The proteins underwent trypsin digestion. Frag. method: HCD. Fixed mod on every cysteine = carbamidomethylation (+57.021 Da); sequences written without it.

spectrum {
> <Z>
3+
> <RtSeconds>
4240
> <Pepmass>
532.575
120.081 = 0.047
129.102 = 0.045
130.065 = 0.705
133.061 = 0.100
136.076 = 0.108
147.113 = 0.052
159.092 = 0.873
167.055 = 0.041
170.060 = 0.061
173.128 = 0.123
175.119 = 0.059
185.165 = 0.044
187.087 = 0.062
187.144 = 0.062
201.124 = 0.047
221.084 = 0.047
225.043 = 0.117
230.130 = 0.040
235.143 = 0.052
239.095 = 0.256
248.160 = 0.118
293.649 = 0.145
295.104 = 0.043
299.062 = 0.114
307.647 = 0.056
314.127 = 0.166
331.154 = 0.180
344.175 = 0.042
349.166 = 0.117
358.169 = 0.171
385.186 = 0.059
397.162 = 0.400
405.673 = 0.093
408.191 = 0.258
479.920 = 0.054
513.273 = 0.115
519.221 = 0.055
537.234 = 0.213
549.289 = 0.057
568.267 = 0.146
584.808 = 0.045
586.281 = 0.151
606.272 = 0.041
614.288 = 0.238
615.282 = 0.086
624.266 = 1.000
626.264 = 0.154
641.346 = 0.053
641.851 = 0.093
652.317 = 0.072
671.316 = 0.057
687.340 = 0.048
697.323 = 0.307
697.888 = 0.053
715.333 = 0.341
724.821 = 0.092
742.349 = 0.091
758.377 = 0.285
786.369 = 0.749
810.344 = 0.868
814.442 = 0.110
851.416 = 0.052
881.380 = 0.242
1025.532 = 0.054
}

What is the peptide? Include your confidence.
(carb)-MRPWTAWSECTK, near certain

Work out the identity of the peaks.
129.102 -> y1-18, 147.113 -> y1, 159.092 -> imm(W), 248.160 -> y2, 307.647 -> b4^2, 314.127 -> b2-17, 331.154 -> b2, 349.166 -> b5-18^2, 358.169 -> b5^2, 385.186 -> int. PWT, 397.162 -> y6-17^2, 405.673 -> y6^2, 408.191 -> y3, 519.221 -> y4-18, 537.234 -> y4, 614.288 -> b4, 624.266 -> y5, 687.340 -> a5, 697.323 -> b5-18, 715.333 -> b5, 758.377 -> a6, 786.369 -> b6, 810.344 -> y6, 881.380 -> y7

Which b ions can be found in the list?
b2, b4, b5 and b6.

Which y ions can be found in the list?
y1, y2, y3, y4, y5, y6 and y7.